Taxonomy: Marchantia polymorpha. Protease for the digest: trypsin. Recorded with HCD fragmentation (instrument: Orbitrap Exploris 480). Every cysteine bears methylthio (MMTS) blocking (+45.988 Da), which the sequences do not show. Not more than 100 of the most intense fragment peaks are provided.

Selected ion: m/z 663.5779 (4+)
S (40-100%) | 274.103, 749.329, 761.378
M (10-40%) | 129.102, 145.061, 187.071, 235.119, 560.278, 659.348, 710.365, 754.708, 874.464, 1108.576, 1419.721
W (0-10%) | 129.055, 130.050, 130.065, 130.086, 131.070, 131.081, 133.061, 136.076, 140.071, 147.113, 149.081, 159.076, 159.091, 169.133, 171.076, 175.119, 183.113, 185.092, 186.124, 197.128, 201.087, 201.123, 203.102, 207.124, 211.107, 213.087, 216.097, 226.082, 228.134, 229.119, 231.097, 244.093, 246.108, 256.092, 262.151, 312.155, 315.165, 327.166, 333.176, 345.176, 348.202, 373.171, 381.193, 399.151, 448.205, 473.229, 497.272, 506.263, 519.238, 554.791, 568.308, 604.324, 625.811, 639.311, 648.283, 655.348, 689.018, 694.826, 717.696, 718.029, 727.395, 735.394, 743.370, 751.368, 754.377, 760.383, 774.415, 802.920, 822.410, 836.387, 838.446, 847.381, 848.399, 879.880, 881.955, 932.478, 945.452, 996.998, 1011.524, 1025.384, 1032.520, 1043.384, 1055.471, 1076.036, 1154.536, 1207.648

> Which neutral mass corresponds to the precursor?
The expression (m/z − 1.00728) × 4 evaluates to 2650.282 Da.

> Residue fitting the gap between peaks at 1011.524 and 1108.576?
The observed gap, 97.052, agrees with the residue mass of proline (P), 97.053.

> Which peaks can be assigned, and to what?
131.081 int(SA-CO) | 145.061 b2 | 159.076 int(SA) | 169.133 int(VP-CO) | 175.119 y1 | 185.092 int(PS) | 186.124 int(GK) | 187.071 int(GE) | 197.128 int(VP) | 201.087 int(AE) | 201.123 int(EV-CO) | 203.102 int(ET-CO) | 207.124 int(PH-CO) | 211.107 int(EV-H2O) | 213.087 int(PD) | 216.097 int(QS) | 228.134 int(VQ) | 229.119 int(EV) | 231.097 int(ET) | 235.119 int(PH) | 246.108 a3 | 256.092 b3-H2O | 262.151 y2 | 274.103 b3 | 312.155 int(PDV) | 315.165 int(VQS) | 345.176 a4 | 348.202 int(PHL) | 373.171 b4 | 381.193 y7++ | 506.263 y9++ | 554.791 y10++ | 604.324 y11++ | 659.348 int(PDVPHL) | 710.365 y13++ | 717.696 y21+++ | 718.029 y21+++ isotope | 743.370 y7-H2O | 754.377 b23+++ | 760.383 y22+++ | 761.378 y7 | 774.415 y14++ | 802.920 y15++ | 838.446 y16++ | 874.464 y8 | 881.955 y17++ | 932.478 y18++ | 996.998 y19++ | 1011.524 y9 | 1032.520 y20++ | 1076.036 y21++ | 1108.576 y10 | 1207.648 y11 | 1419.721 y13

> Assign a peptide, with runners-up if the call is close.
SGEVQSAETSAGKPDVPHLPSVSESR
Probability: 99%

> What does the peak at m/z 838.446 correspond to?
It is y16++ at m/z 838.446: the last 16 residues (AGKPDVPHLPSVSESR), charge 2+.